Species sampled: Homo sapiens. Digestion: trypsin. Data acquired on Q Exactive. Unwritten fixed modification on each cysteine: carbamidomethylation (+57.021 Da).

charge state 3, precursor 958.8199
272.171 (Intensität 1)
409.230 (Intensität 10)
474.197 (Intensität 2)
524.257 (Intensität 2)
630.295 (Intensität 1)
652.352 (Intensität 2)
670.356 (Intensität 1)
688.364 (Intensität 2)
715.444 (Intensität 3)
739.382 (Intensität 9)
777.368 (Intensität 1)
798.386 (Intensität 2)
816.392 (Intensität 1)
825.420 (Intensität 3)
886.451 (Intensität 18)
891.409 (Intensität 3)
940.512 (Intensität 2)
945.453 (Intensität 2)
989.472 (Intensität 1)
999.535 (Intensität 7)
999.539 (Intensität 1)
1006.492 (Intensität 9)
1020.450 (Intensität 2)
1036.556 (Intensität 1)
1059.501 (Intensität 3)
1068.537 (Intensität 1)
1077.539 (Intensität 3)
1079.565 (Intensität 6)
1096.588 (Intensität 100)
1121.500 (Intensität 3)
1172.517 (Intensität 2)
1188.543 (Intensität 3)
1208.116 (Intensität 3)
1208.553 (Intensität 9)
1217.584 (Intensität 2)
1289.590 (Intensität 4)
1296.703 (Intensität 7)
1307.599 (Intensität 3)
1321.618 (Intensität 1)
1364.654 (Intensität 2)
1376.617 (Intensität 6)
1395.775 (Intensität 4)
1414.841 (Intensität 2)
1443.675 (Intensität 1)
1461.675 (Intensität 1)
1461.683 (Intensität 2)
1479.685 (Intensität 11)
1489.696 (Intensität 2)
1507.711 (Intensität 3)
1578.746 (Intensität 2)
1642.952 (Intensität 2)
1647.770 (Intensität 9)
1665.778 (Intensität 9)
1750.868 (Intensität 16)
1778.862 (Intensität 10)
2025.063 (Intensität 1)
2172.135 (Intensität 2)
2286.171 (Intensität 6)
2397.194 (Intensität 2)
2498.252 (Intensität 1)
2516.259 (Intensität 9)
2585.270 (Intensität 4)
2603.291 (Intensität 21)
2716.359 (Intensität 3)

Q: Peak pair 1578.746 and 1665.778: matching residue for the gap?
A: The spacing comes out at 87.032. That corresponds to serine (S), residue mass 87.032.

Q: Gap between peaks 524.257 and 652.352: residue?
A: The residue mass of lysine (K) is 128.095, which matches the gap of 128.095.

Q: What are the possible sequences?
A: ASISTENFRPNFDVSIPLFSKDHPR
Reliability: 0.99
Also possible: none

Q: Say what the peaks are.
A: y9 = 1096.588, b23 = 2603.291, y7 = 886.451, a16 = 1750.868, b13 = 1479.685, b16 = 1778.862, y3 = 409.230, b15 = 1665.778, b9 = 1006.492, y21 = 2516.259, b15-H2O = 1647.770, y6 = 739.382, y11 = 1296.703, y19 = 2286.171, y9-NH3 = 1079.565, y12 = 1395.775, b23-H2O = 2585.270, y23 = 2716.359, y20++ = 1208.116, b12 = 1364.654, y5 = 652.352, y18 = 2172.135, y4 = 524.257, b14 = 1578.746, internal PLFSKD = 688.364, y20-H2O = 2397.194, b11 = 1217.584, internal PNFD = 474.197, y8 = 999.539, y21-H2O = 2498.252, b9-NH3 = 989.472, y17 = 2025.063, b13-H2O = 1461.675, b19++ = 1068.537, y2 = 272.171

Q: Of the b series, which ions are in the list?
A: b9, b11, b12, b13, b14, b15, b16, b19 and b23.

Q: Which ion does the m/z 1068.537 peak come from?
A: m/z 1068.537 represents b19++, namely the first 19 residues (ASISTENFRPNFDVSIPLF), charge 2+.